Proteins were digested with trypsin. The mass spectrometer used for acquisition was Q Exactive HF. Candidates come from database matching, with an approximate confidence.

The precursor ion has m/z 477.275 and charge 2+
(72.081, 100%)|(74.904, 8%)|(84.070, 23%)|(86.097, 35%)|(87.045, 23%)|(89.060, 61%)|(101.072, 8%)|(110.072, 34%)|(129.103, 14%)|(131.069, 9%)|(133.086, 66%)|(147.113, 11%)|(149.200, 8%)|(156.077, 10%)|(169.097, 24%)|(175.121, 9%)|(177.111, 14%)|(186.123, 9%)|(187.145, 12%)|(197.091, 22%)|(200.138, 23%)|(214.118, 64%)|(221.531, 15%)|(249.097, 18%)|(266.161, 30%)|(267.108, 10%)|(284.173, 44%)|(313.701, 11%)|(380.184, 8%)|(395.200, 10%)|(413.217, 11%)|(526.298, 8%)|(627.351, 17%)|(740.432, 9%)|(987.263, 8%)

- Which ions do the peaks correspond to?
  y(1)+ +K 147.113
y(2)+ +H 284.173
y(3)+ +E 413.217
y(4)+ +L 526.298
y(5)+ +T 627.351
y(6)+ +I 740.432
b(2)+ +VN 214.118
y(1)-H2O+ 129.103
y(2)-H2O+ 266.161
y(3)-H2O+ 395.200
b(2)-NH3+ 197.091
a(2)+ 186.123
internal EH-H2O 249.097
internal EH 267.108
Imm-V 72.081
Imm-L/I 86.097
Imm-H 110.072

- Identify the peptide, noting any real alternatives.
  VNITLEHK [confident, 99%]

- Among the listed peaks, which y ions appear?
  y1, y2, y3, y4, y5 and y6.